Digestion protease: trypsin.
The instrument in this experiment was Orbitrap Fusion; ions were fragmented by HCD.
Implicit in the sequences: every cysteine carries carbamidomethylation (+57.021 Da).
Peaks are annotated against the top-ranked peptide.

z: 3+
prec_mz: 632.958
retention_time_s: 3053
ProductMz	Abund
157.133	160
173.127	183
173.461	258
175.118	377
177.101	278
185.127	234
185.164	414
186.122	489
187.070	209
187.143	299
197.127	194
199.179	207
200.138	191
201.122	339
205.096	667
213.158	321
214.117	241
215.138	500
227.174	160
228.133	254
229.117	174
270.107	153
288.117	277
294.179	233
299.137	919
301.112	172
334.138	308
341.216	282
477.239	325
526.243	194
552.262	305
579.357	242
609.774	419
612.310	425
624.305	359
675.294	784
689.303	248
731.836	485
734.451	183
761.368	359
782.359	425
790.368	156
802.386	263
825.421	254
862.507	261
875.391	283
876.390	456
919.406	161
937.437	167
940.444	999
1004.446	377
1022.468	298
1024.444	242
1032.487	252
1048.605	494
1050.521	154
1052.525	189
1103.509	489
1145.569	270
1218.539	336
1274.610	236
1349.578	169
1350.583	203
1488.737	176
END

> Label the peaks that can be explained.
y1 at 175.118 | y4 at 477.239 | y5 at 624.305 | y6 at 761.368 | y7 at 876.390 | y8 at 1004.446 | y9 at 1103.509 | y9 2+ at 552.262 | y10 at 1218.539 | y10 2+ at 609.774 | y11 at 1349.578 | y11 2+ at 675.294 | y12 2+ at 731.836 | y13 2+ at 782.359 | y15 2+ at 875.391 | b2 at 205.096 | b3 at 334.138 | a2 at 177.101 | internal GET-H2O at 270.107 | internal GET at 288.117 | y11 M+1 at 1350.583

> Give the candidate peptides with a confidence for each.
- FGETLMDVQDHFSTNR, high, 99%

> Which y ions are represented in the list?
y1, y4, y5, y6, y7, y8, y9, y10, y11, y12, y13 and y15.